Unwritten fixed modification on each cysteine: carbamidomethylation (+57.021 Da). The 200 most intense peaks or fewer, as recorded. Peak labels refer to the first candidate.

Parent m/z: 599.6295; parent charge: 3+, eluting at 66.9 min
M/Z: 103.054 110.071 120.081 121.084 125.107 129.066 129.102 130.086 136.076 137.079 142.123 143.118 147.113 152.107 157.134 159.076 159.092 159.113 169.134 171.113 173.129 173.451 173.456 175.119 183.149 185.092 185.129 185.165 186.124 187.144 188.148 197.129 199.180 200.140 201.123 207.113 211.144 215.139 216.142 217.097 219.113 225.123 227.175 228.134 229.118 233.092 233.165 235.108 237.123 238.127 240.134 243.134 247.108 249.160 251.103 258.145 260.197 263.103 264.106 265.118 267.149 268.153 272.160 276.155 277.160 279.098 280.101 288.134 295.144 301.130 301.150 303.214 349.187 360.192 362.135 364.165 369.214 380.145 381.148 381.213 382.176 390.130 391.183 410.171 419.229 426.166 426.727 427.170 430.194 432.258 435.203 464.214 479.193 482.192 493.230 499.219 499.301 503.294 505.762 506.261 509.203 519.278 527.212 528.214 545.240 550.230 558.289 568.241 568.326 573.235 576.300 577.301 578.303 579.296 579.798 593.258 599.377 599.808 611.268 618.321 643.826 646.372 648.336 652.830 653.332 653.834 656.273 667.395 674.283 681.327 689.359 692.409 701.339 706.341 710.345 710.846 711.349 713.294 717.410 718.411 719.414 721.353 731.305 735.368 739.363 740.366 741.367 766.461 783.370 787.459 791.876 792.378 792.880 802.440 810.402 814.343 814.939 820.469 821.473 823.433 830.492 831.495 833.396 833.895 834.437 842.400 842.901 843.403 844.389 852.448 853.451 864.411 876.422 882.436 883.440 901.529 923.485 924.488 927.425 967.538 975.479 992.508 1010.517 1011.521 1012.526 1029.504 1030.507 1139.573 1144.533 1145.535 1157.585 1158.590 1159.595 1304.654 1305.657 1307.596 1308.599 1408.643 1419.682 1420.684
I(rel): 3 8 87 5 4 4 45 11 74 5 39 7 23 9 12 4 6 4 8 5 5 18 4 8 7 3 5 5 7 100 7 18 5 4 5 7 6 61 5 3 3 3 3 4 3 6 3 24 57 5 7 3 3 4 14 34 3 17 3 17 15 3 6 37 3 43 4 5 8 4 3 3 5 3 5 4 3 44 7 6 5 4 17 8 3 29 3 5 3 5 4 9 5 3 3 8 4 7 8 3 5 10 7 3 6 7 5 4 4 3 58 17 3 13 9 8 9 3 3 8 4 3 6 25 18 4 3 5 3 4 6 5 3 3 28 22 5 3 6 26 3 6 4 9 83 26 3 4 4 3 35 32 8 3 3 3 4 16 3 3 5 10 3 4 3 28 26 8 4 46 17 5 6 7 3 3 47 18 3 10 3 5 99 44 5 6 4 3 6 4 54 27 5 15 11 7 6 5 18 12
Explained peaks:
187.144  a2
1010.517  y9
120.081  imm(F)
739.363  y6
136.076  imm(Y)
215.139  b2
576.300  y5
237.123  int(TY-CO)
1157.585  y10
923.485  y8
852.448  y7
129.102  y1-H2O
380.145  int(TYD)
1011.521  y9 13C
279.098  int(YD)
276.155  y2
791.876  y13^2
258.145  y2-H2O
792.378  y13^2 13C
426.166  int(YDF)
842.400  y14^2
710.345  y12^2
1158.590  y10 13C
740.366  y6 13C
842.901  y14^2 13C
652.830  y11^2
235.108  int(FS)
147.113  y1
710.846  y12^2 13C
197.129  b2-H2O
1419.682  y12
924.488  y8 13C
653.332  y11^2 13C
391.183  y3
263.103  int(DF)
577.301  y5 13C
265.118  int(TY)
853.451  y7 13C
267.149  int(FF-CO)
1304.654  y11
251.103  int(YD-CO)
579.296  y10^2
1420.684  y12 13C
157.134  int(AL-CO)
130.086  y1-NH3
1305.657  y11 13C
519.278  y4
579.798  y10^2 13C
464.214  int(YGKD)
410.171  int(DFF)
505.762  y9^2
792.880  y13^2 13C2
843.403  y14^2 13C2
295.144  int(FF)
188.148  a2 13C
381.148  int(TYD) 13C
527.212  int(TYDF)
186.124  int(GK)
207.113  int(FS-CO)
272.160  int(SAL)
721.353  y6-H2O
711.349  y12^2 13C2
1159.595  y10 13C2
121.084  imm(F) 13C
137.079  imm(Y) 13C
1012.526  y9 13C2
558.289  y5-H2O
216.142  b2 13C
427.170  int(YDF) 13C
362.135  int(TYD-H2O)
992.508  y9-H2O
349.187  int(YGK)
185.129  int(AL)
382.176  int(FFS)
238.127  int(TY-CO) 13C
159.076  int(SA)
653.834  y11^2 13C2
364.165  int(FFS-H2O)
280.101  int(YD) 13C
833.895  y14-NH3^2
643.826  y11-H2O^2
783.370  y13-NH3^2
247.108  int(TY-H2O)
301.150  int(GKD)
277.160  y2 13C
360.192  b3-H2O
217.097  int(FS-H2O)
426.727  y7^2
1139.573  y10-H2O
430.194  int(GKDE)
506.261  y9^2 13C
493.230  b4
701.339  y12-H2O^2
833.396  y14-H2O^2
573.235  int(YDFF)
528.214  int(TYDF) 13C
927.425  b8-H2O
264.106  int(DF) 13C
741.367  y6 13C2
268.153  int(FF-CO) 13C
834.437  y7-H2O
419.229  int(FSAL)
578.303  y5 13C2
Interpretation: ITYDFFSALYGKDEK
Est. probability: 99%
Runners-up: none close
Modifications: none
Chemical formula: C85H121N17O26
Calculated monoisotopic mass: 1795.8669 Da
Error: -0.1 ppm
Matched intensity: 77%
Backbone bonds with an ion: 14 of 14
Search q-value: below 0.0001
From protein: Oligoribonuclease (SMUL_1947, A0AA86ANY1)
Residues: 119-133
Species: Sulfurospirillum multivorans
Observed mass: 1795.867 Da
Order taken from the database: none
Probable co-eluting peptide: EIEWNLKDPIKVQIADASGLR, 4+, precursor 599.58. Ions: y1 175.119, b2 243.134, y4 432.258, y5 503.294, y6 618.321, y7 689.359, y8 802.440

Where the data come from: The study covers Sulfurospirillum multivorans and Sulfurospirillum cavolei NBRC 109482. Sample details: material: cells; extract: crude extract, short SDS gel cleanup. Digestion: trypsin. Acquisition details: instrument Orbitrap Fusion, fragmentation HCD.